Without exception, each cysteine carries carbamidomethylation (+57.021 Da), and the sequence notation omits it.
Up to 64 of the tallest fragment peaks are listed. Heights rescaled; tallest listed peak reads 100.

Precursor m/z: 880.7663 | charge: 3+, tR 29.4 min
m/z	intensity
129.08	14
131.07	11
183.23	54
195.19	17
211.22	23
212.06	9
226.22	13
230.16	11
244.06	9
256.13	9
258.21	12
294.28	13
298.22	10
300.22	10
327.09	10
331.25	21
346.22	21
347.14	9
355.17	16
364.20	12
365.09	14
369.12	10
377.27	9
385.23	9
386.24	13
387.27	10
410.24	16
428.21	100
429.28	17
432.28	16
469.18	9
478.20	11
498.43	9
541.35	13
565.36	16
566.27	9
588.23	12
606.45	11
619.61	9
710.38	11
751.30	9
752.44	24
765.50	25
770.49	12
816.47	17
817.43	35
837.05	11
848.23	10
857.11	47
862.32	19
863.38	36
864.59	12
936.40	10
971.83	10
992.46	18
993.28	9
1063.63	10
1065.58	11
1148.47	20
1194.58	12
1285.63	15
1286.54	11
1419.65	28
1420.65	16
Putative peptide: SAPLSQDTKPPVPQEEAGQDHPPSK, probability 90%
Formula: C113H178N32O41; Calculated monoisotopic mass: 2639.2827 Da; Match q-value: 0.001; Protein: Uncharacterized protein KIAA1671 (KIAA1671, Q9BY89); Position in protein: 196-220; Protein's organism: Homo sapiens; Observed mass: 2639.277 Da; Order not shown by the fragments: S1-P3, S5-K9, P10-V12, P13-Q14, A17-D20, P23-K25
Fragment assignments:
129.08	14	unknown
131.07	11	a2
183.23	54	unknown
195.19	17	unknown
211.22	23	unknown
212.06	9	unknown
226.22	13	unknown
230.16	11	unknown
244.06	9	unknown
256.13	9	b3
258.21	12	unknown
294.28	13	unknown
298.22	10	unknown
300.22	10	unknown
327.09	10	unknown
331.25	21	y3
346.22	21	unknown
347.14	9	unknown
355.17	16	unknown
364.20	12	unknown
365.09	14	unknown
369.12	10	b4
377.27	9	unknown
385.23	9	unknown
386.24	13	unknown
387.27	10	unknown
410.24	16	y4-H2O
428.21	100	y4
429.28	17	y4+i
432.28	16	unknown
469.18	9	unknown
478.20	11	unknown
498.43	9	unknown
541.35	13	unknown
565.36	16	y5
566.27	9	unknown
588.23	12	unknown
606.45	11	unknown
619.61	9	unknown
710.38	11	y13(2+)
751.30	9	unknown
752.44	24	unknown
765.50	25	unknown
770.49	12	unknown
816.47	17	unknown
817.43	35	unknown
837.05	11	unknown
848.23	10	unknown
857.11	47	y16(2+)
862.32	19	unknown
863.38	36	unknown
864.59	12	unknown
936.40	10	y9
971.83	10	unknown
992.46	18	unknown
993.28	9	unknown
1063.63	10	unknown
1065.58	11	y10
1148.47	20	unknown
1194.58	12	y11
1285.63	15	unknown
1286.54	11	unknown
1419.65	28	y13
1420.65	16	y13+i

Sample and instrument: Sample from Homo sapiens. Enzyme: trypsin. Mass spectrometer Q Exactive HF, fragmentation HCD. Fragments were measured at unit resolution, so match them within 0.5 m/z.